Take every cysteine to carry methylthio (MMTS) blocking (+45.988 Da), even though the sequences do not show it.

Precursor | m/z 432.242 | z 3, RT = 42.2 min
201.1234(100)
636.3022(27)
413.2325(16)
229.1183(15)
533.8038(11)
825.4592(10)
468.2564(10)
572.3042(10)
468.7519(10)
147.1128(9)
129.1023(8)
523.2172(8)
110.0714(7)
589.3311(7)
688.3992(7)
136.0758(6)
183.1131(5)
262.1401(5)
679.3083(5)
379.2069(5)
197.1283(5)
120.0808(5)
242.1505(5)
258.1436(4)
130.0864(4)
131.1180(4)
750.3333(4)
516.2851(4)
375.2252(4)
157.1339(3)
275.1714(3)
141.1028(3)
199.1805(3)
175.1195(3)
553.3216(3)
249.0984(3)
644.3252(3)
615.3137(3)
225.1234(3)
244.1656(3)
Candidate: DLLQHVNTVQK
Probability: 99%
Runners-up: -
Modified residues: none
Matched intensity: 68%
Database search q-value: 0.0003
Protein: Monoglyceride lipase (Mgll, Q8R431)
Location: 99-109
Organism: Rattus norvegicus
Matched peaks:
y1 147.1128
y2 275.1714
y5 589.3311
y6 688.3992
y7 825.4592
y7++ 413.2325
y9++ 533.8038
b2 229.1183
y1-H2O 129.1023
y1-NH3 130.0864
y2-NH3 258.1436
y5-NH3 572.3042
y8-H2O++ 468.2564
y8-NH3++ 468.7519
a2 201.1234
int(LQ) 242.1505
int(LQH) 379.2069
imm H 110.0714

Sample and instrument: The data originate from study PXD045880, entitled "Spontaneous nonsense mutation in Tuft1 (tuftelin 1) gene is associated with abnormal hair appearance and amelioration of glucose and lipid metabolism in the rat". The sample under study is from Rattus norvegicus. The study asks how a spontaneous nonsense mutation in the Tuft1 gene, found in the BXH6 recombinant inbred rat strain, affects glucose and lipid metabolism. Liver proteomes of four wild-type and four Tuft1 mutant BXH6 rats were compared by label-free DDA proteomics. The sample: strain: BXH6 recombinant inbred; material: liver; genotype: Tuft1 nonsense mutant. The protease used was trypsin. Instrument: Orbitrap Exploris 480; fragmentation: HCD.